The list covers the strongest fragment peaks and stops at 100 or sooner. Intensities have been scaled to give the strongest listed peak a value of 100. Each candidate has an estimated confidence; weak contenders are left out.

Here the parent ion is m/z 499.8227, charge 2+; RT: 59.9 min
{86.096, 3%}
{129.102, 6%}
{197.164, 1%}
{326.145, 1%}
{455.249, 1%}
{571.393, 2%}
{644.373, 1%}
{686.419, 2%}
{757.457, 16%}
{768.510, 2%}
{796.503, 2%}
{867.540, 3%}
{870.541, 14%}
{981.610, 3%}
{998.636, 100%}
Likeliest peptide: KLADRVLAL
Assignment confidence: 95%
Could also be: none in contention
Modifications: none
Chemical formula: C45H83N13O12
Calculated mass: 997.6284 Da
Intensity explained: 91%
Bonds covered: 6 of 8
Protein match: AarF domain-containing protein kinase 1 (ADCK1, Q86TW2)
Taxon: Homo sapiens
Precursor neutral mass: 997.631 Da
Order not shown by the fragments: R5-L7
Annotation: 571.393 [y5], 686.419 [y6], 757.457 [y7], 870.541 [y8], 796.503 [b7], 867.540 [b8], 768.510 [a7], 998.636 [precursor], 86.096 [Imm-L/I]

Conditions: Species sampled: Homo sapiens. Recorded for this sample: run type: fraction series; strain: SK-N-MC expressing HLA-A*02:01; material: cells; health: Ewing sarcoma; treatment: untreated; extract: HLA class I peptides (bb7.2 immunoprecipitation); fraction: 3. Digestion protocol: none (no protease). The instrument was Orbitrap Fusion.